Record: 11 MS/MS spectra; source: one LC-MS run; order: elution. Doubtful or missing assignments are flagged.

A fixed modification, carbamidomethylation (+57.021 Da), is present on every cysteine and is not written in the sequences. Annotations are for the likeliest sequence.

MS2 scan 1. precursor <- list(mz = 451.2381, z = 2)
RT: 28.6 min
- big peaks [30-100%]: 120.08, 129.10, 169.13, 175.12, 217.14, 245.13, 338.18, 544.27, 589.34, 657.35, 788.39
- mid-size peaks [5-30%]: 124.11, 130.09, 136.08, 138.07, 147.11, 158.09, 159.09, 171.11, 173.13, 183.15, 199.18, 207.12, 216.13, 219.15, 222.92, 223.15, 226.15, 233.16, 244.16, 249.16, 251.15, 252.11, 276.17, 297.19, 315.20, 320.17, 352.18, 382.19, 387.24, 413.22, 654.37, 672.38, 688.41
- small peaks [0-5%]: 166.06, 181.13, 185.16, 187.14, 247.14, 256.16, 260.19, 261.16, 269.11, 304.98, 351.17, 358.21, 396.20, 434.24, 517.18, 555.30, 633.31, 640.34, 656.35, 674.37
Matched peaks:
657.35 y5
217.14 a2
175.12 y1
788.39 y6
544.27 y4
245.13 b2
320.17 y5-H2O++
413.22 y3
276.17 y2
158.09 y1-NH3
382.19 internal-LMH
396.20 y3-NH3
358.21 b3
Rank 1: IMLMHTR 99%
Cleavages seen: 6 of 6
Residues whose order the peaks leave open: none

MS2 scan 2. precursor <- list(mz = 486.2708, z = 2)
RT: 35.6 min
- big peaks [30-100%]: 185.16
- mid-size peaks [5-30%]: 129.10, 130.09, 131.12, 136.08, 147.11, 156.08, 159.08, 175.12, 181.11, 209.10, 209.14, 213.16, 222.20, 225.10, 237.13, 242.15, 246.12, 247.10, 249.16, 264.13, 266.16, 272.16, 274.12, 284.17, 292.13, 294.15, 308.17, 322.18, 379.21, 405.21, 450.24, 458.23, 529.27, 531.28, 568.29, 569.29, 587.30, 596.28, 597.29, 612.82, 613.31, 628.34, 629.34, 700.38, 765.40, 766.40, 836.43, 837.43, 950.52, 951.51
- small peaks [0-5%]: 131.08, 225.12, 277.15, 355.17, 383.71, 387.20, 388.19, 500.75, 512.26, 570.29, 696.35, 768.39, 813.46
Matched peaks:
587.30 y5
450.24 y4
272.16 b3
159.08 b2
700.38 y6
294.15 y5++
379.21 y3
322.18 y2
175.12 y1
131.08 a2
Rank 1: SALLHAGFR 99%
Cleavages seen: 7 of 8
Residues whose order the peaks leave open: S1-A2
Likely interfering peptide: VIQYLAHVASSHK (3+), giving y1 147.11, b2 213.16, y2 284.17, y4 458.23, y5 529.27, y6 628.34, y7 765.40

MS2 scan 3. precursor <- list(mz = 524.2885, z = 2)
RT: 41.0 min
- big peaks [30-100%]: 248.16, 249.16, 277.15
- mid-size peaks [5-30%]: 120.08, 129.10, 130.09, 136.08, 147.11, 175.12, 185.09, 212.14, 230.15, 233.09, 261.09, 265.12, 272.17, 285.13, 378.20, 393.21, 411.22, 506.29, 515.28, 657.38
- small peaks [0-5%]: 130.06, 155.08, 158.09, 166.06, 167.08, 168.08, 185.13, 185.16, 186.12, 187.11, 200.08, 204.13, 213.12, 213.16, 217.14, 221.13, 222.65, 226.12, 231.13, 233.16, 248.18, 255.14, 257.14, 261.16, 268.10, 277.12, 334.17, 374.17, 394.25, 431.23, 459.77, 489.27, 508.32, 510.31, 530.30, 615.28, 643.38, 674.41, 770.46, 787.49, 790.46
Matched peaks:
120.08 imm. F
175.12 y1
233.09 a2
261.09 b2
657.38 y5-NH3
272.17 y2
515.28 parent-H2O++
510.31 y4-NH3
770.46 y6-NH3
255.14 y2-NH3
674.41 y5
459.77 y7++
394.25 y6++
158.09 y1-NH3
374.17 b3
787.49 y6
Rank 1: EMLFVRPR 99%
Cleavages seen: 5 of 7
Residues whose order the peaks leave open: F4-R6

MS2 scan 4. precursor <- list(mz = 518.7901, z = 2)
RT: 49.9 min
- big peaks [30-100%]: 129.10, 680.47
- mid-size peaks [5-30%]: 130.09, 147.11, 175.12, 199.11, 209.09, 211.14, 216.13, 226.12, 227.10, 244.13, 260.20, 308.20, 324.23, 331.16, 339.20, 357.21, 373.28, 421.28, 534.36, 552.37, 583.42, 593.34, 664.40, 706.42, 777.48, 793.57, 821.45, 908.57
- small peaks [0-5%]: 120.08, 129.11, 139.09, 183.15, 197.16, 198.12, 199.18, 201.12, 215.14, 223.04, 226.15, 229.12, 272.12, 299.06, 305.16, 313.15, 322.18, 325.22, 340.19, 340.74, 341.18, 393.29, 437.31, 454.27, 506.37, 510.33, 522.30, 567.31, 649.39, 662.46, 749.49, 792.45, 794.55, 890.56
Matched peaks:
821.45 y7
593.34 y5
706.42 y6
216.13 b2
331.16 b3
175.12 y1
199.11 b2-NH3
522.30 y4
120.08 imm. F
198.12 b2-H2O
305.16 y2-NH3
313.15 b3-H2O
129.11 imm. R
Rank 1: SKDIASLFR 99%
Cleavages seen: 5 of 8
Residues whose order the peaks leave open: S1-K2, S6-F8
Likely interfering peptide: KDLPPLLLK (2+), giving y1 147.11, b2 244.13, y2 260.20, b3 357.21, y3 373.28, b4 454.27, y5 583.42, b6 664.40, y6 680.47, b7 777.48, b8 890.56, y8 908.57

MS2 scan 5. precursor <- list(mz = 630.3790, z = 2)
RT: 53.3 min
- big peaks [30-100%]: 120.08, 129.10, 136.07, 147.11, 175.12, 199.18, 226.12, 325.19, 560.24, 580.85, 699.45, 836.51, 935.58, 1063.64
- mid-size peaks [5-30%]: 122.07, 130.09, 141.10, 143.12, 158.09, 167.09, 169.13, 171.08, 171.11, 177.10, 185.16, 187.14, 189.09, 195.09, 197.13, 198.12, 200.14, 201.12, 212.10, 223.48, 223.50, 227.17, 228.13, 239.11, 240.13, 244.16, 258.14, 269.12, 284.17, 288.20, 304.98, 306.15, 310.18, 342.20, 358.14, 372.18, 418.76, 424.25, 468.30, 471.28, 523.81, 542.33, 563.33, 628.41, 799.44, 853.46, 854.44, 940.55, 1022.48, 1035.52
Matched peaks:
836.51 y7
226.12 internal-PQ
175.12 y1
580.85 y10++
325.19 b3
935.58 y8
699.45 y6
199.18 internal-IL-CO
1063.64 y9
169.13 a2
200.14 internal-QV-CO
197.13 b2
228.13 internal-QV
418.76 y7++
628.41 y5
523.81 y9-NH3++
227.17 internal-IL
288.20 y2
198.12 internal-PQ-CO
158.09 y1-NH3
424.25 b4
468.30 y8++
Rank 1: VPQVHALNILR 99%
Cleavages seen: 8 of 10
Residues whose order the peaks leave open: L7-I9

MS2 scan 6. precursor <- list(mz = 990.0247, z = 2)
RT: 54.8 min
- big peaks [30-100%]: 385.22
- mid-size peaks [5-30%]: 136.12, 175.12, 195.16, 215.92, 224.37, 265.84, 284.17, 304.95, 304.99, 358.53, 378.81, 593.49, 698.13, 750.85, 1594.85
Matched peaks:
385.22 b3
284.17 y2
1594.85 y13
Rank 1: RLDPSKYPVPENWLHK 60%

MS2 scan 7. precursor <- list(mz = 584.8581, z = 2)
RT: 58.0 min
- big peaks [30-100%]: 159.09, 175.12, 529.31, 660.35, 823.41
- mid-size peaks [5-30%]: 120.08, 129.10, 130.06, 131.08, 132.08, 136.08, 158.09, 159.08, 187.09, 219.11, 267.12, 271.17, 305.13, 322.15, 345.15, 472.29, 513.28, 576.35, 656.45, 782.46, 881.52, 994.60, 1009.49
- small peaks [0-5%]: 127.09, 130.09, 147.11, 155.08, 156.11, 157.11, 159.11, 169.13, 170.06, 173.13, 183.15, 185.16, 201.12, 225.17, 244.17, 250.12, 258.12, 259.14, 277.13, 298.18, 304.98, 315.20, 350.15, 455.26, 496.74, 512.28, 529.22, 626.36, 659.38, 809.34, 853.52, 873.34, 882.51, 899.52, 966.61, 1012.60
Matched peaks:
175.12 y1
576.35 parent-NH3++
513.28 b4
656.45 y6
881.52 b8
158.09 y1-NH3
271.17 y2-NH3
994.60 b9
782.46 b7
1012.60 y9
899.52 y8
966.61 a9
853.52 a8
626.36 b5
157.11 y1-H2O
882.51 y8-NH3
Rank 1: RIQDIVGVLR 99%
Cleavages seen: 7 of 9
Residues whose order the peaks leave open: Q3-D4, V6-G7
Likely interfering peptide: SAWYMGPVTR (2+), giving b2 159.08, b3 345.15, y4 472.29, y5 529.31, y6 660.35, y7 823.41, y8 1009.49

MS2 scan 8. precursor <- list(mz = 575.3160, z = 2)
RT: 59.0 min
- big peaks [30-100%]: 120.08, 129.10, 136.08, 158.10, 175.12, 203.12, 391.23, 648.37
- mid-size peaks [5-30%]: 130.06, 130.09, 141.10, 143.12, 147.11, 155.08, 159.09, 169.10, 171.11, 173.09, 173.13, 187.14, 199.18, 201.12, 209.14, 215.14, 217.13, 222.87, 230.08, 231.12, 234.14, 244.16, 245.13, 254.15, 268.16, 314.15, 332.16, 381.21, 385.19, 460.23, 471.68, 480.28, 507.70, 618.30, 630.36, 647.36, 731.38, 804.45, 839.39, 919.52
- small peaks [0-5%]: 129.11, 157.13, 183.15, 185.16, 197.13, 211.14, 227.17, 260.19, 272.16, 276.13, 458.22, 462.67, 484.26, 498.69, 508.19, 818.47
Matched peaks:
203.12 a2
120.08 imm. F
648.37 y6
129.10 y1-H2O
268.16 internal-AVP
381.21 y3
147.11 y1
231.12 b2
919.52 y9
130.09 y1-NH3
169.10 internal-PA
173.09 internal-TA
332.16 b3
385.19 b4-H2O
171.11 internal-AV
143.12 internal-AV-CO
314.15 b3-H2O
155.08 internal-TA-H2O
173.13 internal-VT-CO
234.14 y2
141.10 internal-PA-CO
480.28 y4
201.12 internal-VT
254.15 internal-VTA-H2O
630.36 y6-H2O
197.13 internal-VP
272.16 internal-VTA
484.26 b5-H2O
818.47 y8
Rank 1: MVTAVPAVFSK 99%
Cleavages seen: 7 of 10
Residues whose order the peaks leave open: M1-V2, A4-V5, P6-A7

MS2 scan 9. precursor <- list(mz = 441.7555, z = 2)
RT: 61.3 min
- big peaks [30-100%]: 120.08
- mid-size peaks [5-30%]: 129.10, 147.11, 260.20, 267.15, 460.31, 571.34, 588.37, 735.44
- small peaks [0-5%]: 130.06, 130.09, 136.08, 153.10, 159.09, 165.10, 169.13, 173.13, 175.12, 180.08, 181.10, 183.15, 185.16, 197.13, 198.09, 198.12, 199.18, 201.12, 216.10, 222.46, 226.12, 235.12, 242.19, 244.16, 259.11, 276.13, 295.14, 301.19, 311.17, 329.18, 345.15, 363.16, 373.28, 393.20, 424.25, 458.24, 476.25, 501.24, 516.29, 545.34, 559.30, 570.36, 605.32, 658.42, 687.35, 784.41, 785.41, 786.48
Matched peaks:
120.08 imm. F
267.15 a2
147.11 y1
735.44 y6
588.37 y5
571.34 y5-NH3
260.20 y2
129.10 y1-H2O
460.31 y4
130.09 y1-NH3
329.18 internal-QSL
570.36 y5-H2O
276.13 internal-FQ
311.17 internal-QSL-H2O
363.16 internal-FQS
345.15 internal-FQS-H2O
201.12 internal-SL
216.10 internal-QS
373.28 y3
295.14 b2
198.09 internal-QS-H2O
242.19 y2-H2O
173.13 internal-SL-CO
476.25 internal-FQSL
Rank 1: FFQSLLK 99%
Cleavages seen: 6 of 6
Residues whose order the peaks leave open: none

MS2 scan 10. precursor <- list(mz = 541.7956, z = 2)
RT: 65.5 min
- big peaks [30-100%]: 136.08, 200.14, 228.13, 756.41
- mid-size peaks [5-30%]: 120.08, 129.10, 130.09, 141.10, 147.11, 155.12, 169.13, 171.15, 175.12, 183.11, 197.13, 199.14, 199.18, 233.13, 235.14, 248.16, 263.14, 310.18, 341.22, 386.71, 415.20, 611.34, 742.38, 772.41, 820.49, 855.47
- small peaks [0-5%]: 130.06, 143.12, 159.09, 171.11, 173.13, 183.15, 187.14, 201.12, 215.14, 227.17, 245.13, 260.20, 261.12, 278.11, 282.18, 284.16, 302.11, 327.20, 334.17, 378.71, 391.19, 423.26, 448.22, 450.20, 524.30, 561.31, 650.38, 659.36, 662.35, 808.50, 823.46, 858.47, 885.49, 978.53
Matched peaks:
200.14 a2
136.08 imm. Y
228.13 b2
147.11 y1
129.10 y1-H2O
310.18 y2
742.38 y6
199.18 internal-LL-CO
130.09 y1-NH3
341.22 b3
611.34 y5
197.13 internal-TL-H2O
227.17 internal-LL
524.30 y4
187.14 internal-TL-CO
245.13 internal-LM
423.26 y3
215.14 internal-TL
Rank 1: NLLMSTLYK 99%
Cleavages seen: 7 of 8
Residues whose order the peaks leave open: N1-L2

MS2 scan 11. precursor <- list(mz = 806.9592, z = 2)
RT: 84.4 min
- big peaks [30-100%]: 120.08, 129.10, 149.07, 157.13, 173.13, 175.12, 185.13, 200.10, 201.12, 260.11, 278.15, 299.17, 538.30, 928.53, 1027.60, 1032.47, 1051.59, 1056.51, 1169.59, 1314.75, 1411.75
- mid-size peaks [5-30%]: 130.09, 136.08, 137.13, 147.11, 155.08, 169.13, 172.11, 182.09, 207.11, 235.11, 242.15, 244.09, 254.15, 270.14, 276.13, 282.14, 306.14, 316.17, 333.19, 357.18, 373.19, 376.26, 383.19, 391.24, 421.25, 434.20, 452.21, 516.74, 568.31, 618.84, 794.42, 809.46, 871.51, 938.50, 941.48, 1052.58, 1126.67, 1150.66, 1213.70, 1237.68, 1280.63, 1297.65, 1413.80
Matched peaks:
1027.60 y9
928.53 y8
1314.75 y12
299.17 b3
200.10 b2
175.12 y1
1213.70 y11
1413.80 y13
182.09 b2-H2O
568.31 b6-H2O
1126.67 y10
172.11 a2
871.51 y7
383.19 b4-NH3
282.14 b3-NH3
Rank 1: QAVTSVVGGWLLNLR 99%
Cleavages seen: 8 of 14
Residues whose order the peaks leave open: Q1-A2, G9-L14
Likely interfering peptide: ALMQLDFQQFLMK (2+), giving y1 147.11, b2 185.13, y2 278.15, b3 316.17, y3 391.24, y4 538.30, y6 794.42, y8 1056.51, y9 1169.59, y10 1297.65

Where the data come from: Taxonomy: Mus musculus. Sample conditions: material: male germ cells; fraction: fraction 5. The protease here was trypsin. Instrument and fragmentation method: Q Exactive HF, HCD.